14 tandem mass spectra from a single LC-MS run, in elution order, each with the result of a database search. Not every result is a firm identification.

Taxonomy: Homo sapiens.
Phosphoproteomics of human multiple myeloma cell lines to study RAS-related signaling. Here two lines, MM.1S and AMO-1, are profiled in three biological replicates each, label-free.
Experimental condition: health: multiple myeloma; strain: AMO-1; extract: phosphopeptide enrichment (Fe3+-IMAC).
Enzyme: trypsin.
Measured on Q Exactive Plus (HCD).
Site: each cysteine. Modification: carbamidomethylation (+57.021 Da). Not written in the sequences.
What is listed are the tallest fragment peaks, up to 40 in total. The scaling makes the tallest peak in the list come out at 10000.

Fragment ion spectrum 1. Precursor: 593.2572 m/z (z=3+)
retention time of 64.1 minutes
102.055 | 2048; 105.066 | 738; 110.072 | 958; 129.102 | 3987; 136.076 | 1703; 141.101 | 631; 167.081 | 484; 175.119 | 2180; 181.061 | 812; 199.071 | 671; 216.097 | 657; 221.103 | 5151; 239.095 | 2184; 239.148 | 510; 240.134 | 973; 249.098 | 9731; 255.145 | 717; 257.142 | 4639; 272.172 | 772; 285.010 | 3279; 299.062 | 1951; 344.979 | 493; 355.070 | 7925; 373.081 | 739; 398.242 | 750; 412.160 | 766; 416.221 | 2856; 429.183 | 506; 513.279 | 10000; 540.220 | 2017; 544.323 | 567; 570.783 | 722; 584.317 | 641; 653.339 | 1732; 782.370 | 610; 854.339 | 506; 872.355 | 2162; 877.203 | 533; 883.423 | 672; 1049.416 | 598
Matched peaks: [(175.119, "y1 +R"), (272.172, "y2 +P"), (416.221, "y4 +GS"), (513.279, "y5 +P"), (257.142, "y5^2"), (584.317, "y6 +A"), (249.098, "b2 +[-17.0265]-QH"), (412.160, "b3 +Y"), (540.220, "b4 +Q"), (255.145, "y2-NH3"), (653.339, "y7-H3PO4"), (782.370, "y8-H3PO4"), (883.423, "y9-H3PO4"), (570.783, "y11-H3PO4^2"), (221.103, "a2"), (102.055, "imm E"), (110.072, "imm H"), (136.076, "imm Y")]
Matches:
1) [-17.0265]-QHYQKETES[+79.9663]APGSPR - 95%
Mods: cyclisation to pyroglutamate on the N-terminus and phosphorylation on S9; Formula: C72H109N22O29P

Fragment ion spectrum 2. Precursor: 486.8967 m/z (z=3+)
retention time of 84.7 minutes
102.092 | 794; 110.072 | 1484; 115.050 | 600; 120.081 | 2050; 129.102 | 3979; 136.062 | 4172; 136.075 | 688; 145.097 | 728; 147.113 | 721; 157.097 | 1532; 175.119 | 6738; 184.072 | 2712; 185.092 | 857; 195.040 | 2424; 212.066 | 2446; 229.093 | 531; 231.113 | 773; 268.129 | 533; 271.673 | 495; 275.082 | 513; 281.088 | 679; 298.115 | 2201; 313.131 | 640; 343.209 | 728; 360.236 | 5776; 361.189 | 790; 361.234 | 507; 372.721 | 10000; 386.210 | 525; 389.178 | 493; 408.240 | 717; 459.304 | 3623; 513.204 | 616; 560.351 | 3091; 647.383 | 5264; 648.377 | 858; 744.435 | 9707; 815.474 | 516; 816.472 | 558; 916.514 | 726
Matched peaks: [(175.119, "y1 +R"), (360.236, "y3 +GK"), (459.304, "y4 +V"), (560.351, "y5 +T"), (647.383, "y6 +S"), (744.435, "y7 +P"), (372.721, "y7^2"), (815.474, "y8 +A"), (408.240, "y8^2"), (916.514, "y9 +T"), (229.093, "b2 +NN"), (343.209, "y3-NH3"), (271.673, "y5-H2O^2"), (212.066, "b2-NH3"), (298.115, "b3-H3PO4"), (129.102, "internal VG-CO"), (157.097, "internal VG"), (185.092, "internal PS"), (120.081, "imm F")]
Matches:
1) NNS[+79.9663]FTAPSTVGKR - 95%
Mods: phosphorylation on S3; Formula: C58H96N19O23P

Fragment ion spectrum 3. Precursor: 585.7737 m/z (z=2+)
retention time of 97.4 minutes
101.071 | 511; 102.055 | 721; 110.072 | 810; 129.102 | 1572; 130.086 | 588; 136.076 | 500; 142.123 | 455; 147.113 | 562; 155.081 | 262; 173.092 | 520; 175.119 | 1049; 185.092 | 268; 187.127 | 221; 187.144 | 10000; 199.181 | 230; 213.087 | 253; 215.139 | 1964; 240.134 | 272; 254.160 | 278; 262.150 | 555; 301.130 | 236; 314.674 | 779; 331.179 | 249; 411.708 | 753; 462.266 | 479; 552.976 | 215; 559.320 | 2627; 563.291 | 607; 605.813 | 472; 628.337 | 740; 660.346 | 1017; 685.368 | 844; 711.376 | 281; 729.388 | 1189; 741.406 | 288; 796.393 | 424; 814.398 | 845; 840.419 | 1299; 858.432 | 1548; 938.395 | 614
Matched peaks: [(175.119, "y1 +R"), (262.150, "y2 +S"), (462.266, "y4 +SL"), (559.320, "y5 +P"), (215.139, "b2 +TI"), (628.337, "y6-H3PO4"), (314.674, "y6-H3PO4^2"), (729.388, "y7-H3PO4"), (858.432, "y8-H3PO4"), (938.395, "y8-H2O"), (187.144, "a2"), (185.092, "internal PS"), (102.055, "imm E")]
Matches:
1) TIETS[+79.9663]PSLSR - 99%
Mods: phosphorylation on S5; Formula: C45H80N13O21P

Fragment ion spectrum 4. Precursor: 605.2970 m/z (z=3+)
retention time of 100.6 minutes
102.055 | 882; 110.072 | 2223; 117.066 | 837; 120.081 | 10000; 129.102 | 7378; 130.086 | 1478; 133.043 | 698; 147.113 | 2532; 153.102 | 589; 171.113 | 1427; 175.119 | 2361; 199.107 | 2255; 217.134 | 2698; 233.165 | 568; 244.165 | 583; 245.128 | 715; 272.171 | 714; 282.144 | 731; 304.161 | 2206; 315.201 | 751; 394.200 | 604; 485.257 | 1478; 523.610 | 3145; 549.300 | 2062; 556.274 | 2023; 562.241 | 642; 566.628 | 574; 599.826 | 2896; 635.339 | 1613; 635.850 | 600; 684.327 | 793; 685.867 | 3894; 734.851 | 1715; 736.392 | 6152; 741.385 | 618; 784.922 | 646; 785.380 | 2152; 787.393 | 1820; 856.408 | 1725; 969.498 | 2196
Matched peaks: [(175.119, "y1 +R"), (304.161, "y2 +E"), (562.241, "y4 +EE"), (787.393, "y6 +PK"), (394.200, "y6^2"), (684.327, "y11^2"), (734.851, "y12^2 +T"), (785.380, "y13^2 +T"), (556.274, "y14^3 +P"), (245.128, "b2 +FP"), (856.408, "y7-H3PO4"), (969.498, "y8-H3PO4"), (485.257, "y8-H3PO4^2"), (549.300, "y9-H3PO4^2"), (599.826, "y10-H3PO4^2"), (635.339, "y11-H3PO4^2"), (685.867, "y12-H3PO4^2"), (736.392, "y13-H3PO4^2"), (784.922, "y14-H3PO4^2"), (217.134, "a2"), (171.113, "internal PT-CO"), (199.107, "internal PT"), (102.055, "imm E"), (120.081, "imm F")]
Matches:
1) FPTTATKIS[+79.9663]PKEEER - 99%
Mods: phosphorylation on S9; Formula: C76H125N20O29P

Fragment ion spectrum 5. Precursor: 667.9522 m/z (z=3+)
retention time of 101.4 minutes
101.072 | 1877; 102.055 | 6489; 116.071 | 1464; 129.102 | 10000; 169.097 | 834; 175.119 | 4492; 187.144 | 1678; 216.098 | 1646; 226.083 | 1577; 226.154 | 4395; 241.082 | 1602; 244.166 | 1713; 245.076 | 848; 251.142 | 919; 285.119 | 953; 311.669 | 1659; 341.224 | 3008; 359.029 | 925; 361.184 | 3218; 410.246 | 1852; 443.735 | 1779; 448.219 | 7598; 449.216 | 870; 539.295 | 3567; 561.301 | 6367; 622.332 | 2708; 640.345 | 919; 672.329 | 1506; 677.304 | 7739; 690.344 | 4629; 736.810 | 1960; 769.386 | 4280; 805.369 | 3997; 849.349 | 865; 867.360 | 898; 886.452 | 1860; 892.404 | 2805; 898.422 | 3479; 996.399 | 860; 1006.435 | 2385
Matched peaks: [(175.119, "y1 +R"), (361.184, "y3 +GE"), (448.219, "y4 +S"), (561.301, "y5 +L"), (690.344, "y6 +E"), (805.369, "y7 +D"), (892.404, "y8 +S"), (1006.435, "y9 +N"), (341.224, "b3 +RAI"), (867.360, "b7"), (996.399, "b8 +E"), (216.098, "y4-NH3^2"), (672.329, "y6-H2O"), (410.246, "b4-H3PO4"), (539.295, "b5-H3PO4"), (640.345, "b6-H3PO4"), (769.386, "b7-H3PO4"), (849.349, "b7-H2O"), (898.422, "b8-H3PO4"), (245.076, "internal DE"), (102.055, "imm E")]
Matches:
1) RAIS[+79.9663]ETEENSDELSGER - 98%
Mods: phosphorylation on S4; Formula: C75H125N24O38P

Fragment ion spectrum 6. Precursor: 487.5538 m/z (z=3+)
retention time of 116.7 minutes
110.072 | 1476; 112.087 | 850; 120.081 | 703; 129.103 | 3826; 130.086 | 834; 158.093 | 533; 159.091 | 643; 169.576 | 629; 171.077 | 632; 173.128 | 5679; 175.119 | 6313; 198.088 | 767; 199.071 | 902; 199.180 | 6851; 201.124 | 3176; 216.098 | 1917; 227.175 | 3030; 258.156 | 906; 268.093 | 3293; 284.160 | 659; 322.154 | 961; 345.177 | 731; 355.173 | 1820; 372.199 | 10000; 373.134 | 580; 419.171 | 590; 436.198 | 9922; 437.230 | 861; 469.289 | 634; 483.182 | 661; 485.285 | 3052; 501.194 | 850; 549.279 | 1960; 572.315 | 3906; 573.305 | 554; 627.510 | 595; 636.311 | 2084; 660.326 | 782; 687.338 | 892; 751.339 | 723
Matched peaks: [(175.119, "y1 +R"), (322.154, "y2 +M[+15.9949]"), (436.198, "y3 +N"), (549.279, "y4 +L"), (636.311, "y5 +S"), (751.339, "y6 +D"), (227.175, "b2 +IL"), (158.093, "y1-NH3"), (258.156, "y2-CH4SO"), (372.199, "y3-CH4SO"), (419.171, "y3-NH3"), (485.285, "y4-CH4SO"), (572.315, "y5-CH4SO"), (687.338, "y6-CH4SO"), (501.194, "y8-H2O^2"), (199.180, "a2"), (112.087, "imm R-NH3")]
Matches:
1) ILSQS[+79.9663]TDSLNM[+15.9949]R - 45%
2) ILS[+79.9663]QSTDSLNM[+15.9949]R - 30%
3) ILSQST[+79.9663]DSLNM[+15.9949]R - 20%
Localization is not certain.

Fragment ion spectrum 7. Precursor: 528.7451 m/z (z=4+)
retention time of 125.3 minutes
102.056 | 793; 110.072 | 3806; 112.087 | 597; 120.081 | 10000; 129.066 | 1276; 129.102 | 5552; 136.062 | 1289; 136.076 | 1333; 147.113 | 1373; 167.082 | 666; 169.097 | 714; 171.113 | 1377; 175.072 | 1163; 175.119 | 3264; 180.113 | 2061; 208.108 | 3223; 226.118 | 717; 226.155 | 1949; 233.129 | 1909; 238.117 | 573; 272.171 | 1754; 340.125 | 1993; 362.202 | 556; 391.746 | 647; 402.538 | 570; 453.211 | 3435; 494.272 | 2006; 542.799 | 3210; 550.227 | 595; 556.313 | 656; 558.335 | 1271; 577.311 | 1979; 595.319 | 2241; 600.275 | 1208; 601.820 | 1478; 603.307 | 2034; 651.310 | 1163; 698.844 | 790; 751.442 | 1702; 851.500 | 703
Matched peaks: [(175.119, "y1 +R"), (272.171, "y2 +P"), (558.335, "y5 +GTK"), (494.272, "y8^2 +WDK"), (542.799, "y9^2 +P"), (362.202, "y9^3"), (340.125, "b3 +HSD"), (453.211, "b4 +L"), (600.275, "b5 +F"), (577.311, "y10-H3PO4^2"), (175.072, "internal SS"), (226.155, "internal KP"), (110.072, "imm H"), (112.087, "imm R-NH3"), (120.081, "imm F")]
Matches:
1) HSDLFSSSS[+79.9663]PWDKGTKPR - 85%
Mods: phosphorylation on S9; Formula: C89H135N26O32P

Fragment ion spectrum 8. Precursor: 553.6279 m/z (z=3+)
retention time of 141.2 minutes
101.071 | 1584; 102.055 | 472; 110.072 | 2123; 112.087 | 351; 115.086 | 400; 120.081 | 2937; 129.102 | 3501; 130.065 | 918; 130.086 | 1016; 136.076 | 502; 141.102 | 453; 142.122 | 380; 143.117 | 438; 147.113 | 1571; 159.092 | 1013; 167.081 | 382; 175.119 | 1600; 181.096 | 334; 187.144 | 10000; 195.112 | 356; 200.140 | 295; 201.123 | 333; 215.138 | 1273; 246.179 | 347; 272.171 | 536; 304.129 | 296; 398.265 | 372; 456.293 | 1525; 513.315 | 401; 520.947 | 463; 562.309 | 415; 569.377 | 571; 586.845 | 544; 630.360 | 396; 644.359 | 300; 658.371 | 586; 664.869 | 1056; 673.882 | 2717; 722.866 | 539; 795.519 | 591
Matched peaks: [(147.113, "y1 +K"), (246.179, "y2 +V"), (795.519, "y7"), (398.265, "y7^2"), (562.309, "y9^2 +FT[+79.9663]"), (722.866, "y12^2 +SSF"), (215.138, "b2 +TL"), (129.102, "y1-H2O"), (130.086, "y1-NH3"), (513.315, "y9-H3PO4^2"), (586.845, "y10-H3PO4^2"), (630.360, "y11-H3PO4^2"), (673.882, "y12-H3PO4^2"), (658.371, "b12-H3PO4^2"), (187.144, "a2"), (201.123, "internal LS"), (112.087, "imm R-NH3"), (120.081, "imm F")]
Matches:
1) TLSSFFT[+79.9663]PRKPAVK - 99%
Mods: phosphorylation on T7; Formula: C74H120N19O22P

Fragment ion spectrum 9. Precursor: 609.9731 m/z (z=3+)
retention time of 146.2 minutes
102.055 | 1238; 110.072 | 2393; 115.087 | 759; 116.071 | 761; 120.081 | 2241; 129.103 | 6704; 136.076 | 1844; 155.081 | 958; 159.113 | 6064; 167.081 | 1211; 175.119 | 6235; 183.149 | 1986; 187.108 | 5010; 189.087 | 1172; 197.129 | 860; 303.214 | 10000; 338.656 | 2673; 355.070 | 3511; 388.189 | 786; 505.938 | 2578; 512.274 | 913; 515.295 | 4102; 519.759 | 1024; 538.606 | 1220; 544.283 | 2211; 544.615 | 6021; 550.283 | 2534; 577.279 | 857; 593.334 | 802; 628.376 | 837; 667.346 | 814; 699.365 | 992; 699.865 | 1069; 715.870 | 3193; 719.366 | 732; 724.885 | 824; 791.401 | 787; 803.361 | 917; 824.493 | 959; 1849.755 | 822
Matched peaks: [(175.119, "y1 +R"), (303.214, "y2 +K"), (515.295, "y4 +PD"), (628.376, "y5 +L"), (824.493, "y7 +PV"), (187.108, "b2 +SV"), (667.346, "y13-H3PO4^2"), (715.870, "y14-H3PO4^2"), (159.113, "a2"), (197.129, "internal PV")]
Matches:
1) SVLPPDGNGS[+79.9663]PVLPDKR - 99%
Mods: phosphorylation on S10; Formula: C76H127N22O28P

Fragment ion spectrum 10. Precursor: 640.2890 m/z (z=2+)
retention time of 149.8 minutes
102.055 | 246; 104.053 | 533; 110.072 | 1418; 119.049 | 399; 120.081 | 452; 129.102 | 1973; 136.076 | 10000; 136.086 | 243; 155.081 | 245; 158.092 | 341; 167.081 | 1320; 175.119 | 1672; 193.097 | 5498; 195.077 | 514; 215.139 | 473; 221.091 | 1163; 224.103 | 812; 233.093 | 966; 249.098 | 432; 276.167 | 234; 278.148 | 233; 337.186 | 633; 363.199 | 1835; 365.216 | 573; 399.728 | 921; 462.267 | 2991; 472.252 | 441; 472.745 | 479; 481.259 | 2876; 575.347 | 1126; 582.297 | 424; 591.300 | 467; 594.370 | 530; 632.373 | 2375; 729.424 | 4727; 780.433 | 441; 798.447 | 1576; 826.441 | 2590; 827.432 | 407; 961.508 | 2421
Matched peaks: [(175.119, "y1 +R"), (276.167, "y2 +T"), (363.199, "y3 +S"), (462.267, "y4 +V"), (575.347, "y5 +I"), (632.373, "y6 +G"), (729.424, "y7 +P"), (365.216, "y7^2"), (221.091, "b2 +GY"), (158.092, "y1-NH3"), (798.447, "y8-H3PO4"), (399.728, "y8-H3PO4^2"), (961.508, "y9-H3PO4"), (481.259, "y9-H3PO4^2"), (193.097, "a2"), (591.300, "precursor-H3PO4^2"), (155.081, "internal PG"), (136.076, "imm Y")]
Matches:
1) GYYS[+79.9663]PGIVSTR - 99%
Mods: phosphorylation on S4; Formula: C54H83N14O20P

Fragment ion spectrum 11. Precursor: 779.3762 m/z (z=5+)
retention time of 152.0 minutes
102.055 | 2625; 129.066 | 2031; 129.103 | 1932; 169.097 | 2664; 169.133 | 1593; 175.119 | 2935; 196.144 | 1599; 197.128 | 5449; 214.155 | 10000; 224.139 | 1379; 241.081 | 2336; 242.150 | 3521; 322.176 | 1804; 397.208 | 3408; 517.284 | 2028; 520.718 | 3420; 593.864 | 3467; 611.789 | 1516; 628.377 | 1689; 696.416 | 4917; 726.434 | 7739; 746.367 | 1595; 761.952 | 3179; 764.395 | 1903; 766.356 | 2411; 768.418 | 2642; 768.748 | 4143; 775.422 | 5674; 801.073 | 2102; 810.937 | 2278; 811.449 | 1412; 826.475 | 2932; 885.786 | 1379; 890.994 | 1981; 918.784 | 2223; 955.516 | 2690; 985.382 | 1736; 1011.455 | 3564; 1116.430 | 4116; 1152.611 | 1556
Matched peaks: [(175.119, "y1 +R"), (696.416, "y6"), (593.864, "y10^2"), (775.422, "y13^2 +PVS[+79.9663]"), (517.284, "y13^3"), (810.937, "y14^2 +A"), (801.073, "y21^3"), (242.150, "b2 +QL"), (628.377, "y11-H3PO4^2"), (726.434, "y13-H3PO4^2"), (761.952, "y14-H3PO4^2"), (826.475, "y15-H3PO4^2"), (890.994, "y16-H3PO4^2"), (955.516, "y17-H3PO4^2"), (224.139, "b2-H2O"), (322.176, "b3-NH3"), (764.395, "b8-H2O"), (214.155, "a2"), (169.097, "internal PA"), (169.133, "internal PV-CO"), (197.128, "internal PV"), (397.208, "internal PALD"), (102.055, "imm E")]
Matches:
1) QLPALDGSLM[+15.9949]GPES[+79.9663]PPAQEEEAPVS[+79.9663]PHKKPAPQKR - 75%
2) QLPALDGS[+79.9663]LM[+15.9949]GPESPPAQEEEAPVS[+79.9663]PHKKPAPQKR - 15%
Localization is not certain.

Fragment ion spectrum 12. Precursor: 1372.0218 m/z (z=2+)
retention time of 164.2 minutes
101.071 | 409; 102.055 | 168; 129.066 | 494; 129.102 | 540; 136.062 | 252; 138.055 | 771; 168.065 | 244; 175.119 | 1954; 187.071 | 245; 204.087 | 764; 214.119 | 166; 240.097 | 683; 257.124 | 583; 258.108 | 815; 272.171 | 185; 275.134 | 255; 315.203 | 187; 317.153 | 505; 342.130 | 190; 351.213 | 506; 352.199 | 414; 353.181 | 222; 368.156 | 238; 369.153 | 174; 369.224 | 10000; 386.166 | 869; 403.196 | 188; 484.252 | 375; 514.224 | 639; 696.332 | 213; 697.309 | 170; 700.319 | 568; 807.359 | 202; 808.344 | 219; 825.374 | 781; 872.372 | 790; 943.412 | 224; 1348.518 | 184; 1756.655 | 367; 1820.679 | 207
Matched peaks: [(175.119, "y1 +R"), (272.171, "y2 +P"), (369.224, "y3 +P"), (484.252, "y4 +D"), (700.319, "y6 +TD"), (872.372, "y8 +GD"), (943.412, "y9 +A"), (1348.518, "y12 +EM[+15.9949]E"), (1820.679, "y16"), (129.066, "b2 +AG"), (258.108, "b3 +E"), (386.166, "b4 +Q"), (514.224, "b5 +Q"), (351.213, "y3-H2O"), (352.199, "y3-NH3"), (240.097, "b3-H2O"), (368.156, "b4-H2O"), (696.332, "b7-H3PO4"), (825.374, "b8-H3PO4"), (101.071, "a2"), (187.071, "internal GE"), (257.124, "internal QQ"), (342.130, "internal PED"), (102.055, "imm E")]
Matches:
1) AGEQQLS[+79.9663]EPEDMEM[+15.9949]EAGDTDDPPR - 90%
2) AGEQQLS[+79.9663]EPEDM[+15.9949]EMEAGDTDDPPR - 10%
Localization is not certain.
Mods: phosphorylation on S7 and oxidation on M14; Formula: C105H164N29O51PS2

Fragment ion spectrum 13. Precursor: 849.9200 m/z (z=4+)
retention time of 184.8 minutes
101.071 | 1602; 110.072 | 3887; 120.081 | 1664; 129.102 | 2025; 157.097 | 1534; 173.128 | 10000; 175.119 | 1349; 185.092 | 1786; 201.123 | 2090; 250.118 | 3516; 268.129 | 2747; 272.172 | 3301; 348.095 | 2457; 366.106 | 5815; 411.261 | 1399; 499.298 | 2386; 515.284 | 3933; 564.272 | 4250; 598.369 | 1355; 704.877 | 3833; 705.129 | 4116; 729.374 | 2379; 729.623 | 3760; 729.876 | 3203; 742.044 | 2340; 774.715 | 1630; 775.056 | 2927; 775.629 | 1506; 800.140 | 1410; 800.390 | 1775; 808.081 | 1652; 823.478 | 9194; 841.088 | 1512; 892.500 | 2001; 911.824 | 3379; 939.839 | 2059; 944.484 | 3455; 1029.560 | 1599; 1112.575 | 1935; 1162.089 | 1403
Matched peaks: [(175.119, "y1 +R"), (272.172, "y2 +P"), (499.298, "y5 +AGV"), (598.369, "y6 +V"), (823.478, "y8 +PQ"), (564.272, "y10^2 +HS[+79.9663]"), (774.715, "y21^3"), (944.484, "y26^3"), (775.629, "y28^4 +ST[+79.9663]"), (201.123, "b2 +TV"), (892.500, "y9-H3PO4"), (1029.560, "y10-H3PO4"), (515.284, "y10-H3PO4^2"), (1112.575, "y21-H3PO4^2"), (173.128, "a2"), (129.102, "internal GV-CO"), (157.097, "internal GV"), (185.092, "internal PS"), (348.095, "internal PST[+79.9663]-H2O"), (366.106, "internal PST[+79.9663]"), (411.261, "internal PTLV"), (101.071, "imm Q"), (110.072, "imm H"), (120.081, "imm F"), (775.056, "y21^3 iso1")]
Matches:
1) TVPST[+79.9663]PTLVVPHRTDGFAEAIHS[+79.9663]PQVAGVPR - 50%
2) TVPS[+79.9663]TPTLVVPHRTDGFAEAIHS[+79.9663]PQVAGVPR - 25%
3) TVPSTPT[+79.9663]LVVPHRTDGFAEAIHS[+79.9663]PQVAGVPR - 10%
Localization is not certain.

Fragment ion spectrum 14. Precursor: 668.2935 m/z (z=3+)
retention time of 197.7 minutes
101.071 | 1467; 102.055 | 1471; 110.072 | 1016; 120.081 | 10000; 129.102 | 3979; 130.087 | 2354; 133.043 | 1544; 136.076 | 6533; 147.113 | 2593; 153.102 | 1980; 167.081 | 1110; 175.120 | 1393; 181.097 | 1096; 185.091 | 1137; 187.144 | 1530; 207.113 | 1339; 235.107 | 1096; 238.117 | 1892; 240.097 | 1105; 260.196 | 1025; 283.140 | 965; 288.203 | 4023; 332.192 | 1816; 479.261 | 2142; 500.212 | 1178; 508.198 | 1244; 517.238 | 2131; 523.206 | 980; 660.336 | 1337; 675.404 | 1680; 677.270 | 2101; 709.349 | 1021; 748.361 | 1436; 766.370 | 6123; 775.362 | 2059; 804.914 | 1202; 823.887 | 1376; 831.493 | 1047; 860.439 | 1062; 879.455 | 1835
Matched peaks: [(147.113, "y1 +K"), (332.192, "y3 +GQ"), (479.261, "y4 +F"), (709.349, "y6 +TE"), (766.370, "y7 +G"), (879.455, "y8 +L"), (235.107, "b2 +YA"), (129.102, "y1-H2O"), (130.087, "y1-NH3"), (748.361, "y7-H2O"), (517.238, "b5-H3PO4"), (677.270, "b6-H3PO4"), (207.113, "a2"), (101.071, "imm Q"), (102.055, "imm E"), (120.081, "imm F"), (133.043, "imm C(cam)"), (136.076, "imm Y")]
Matches:
1) YAS[+79.9663]NVCFTTLGTEFGQK - 95%
Mods: phosphorylation on S3; Formula: C85H128N21O31PS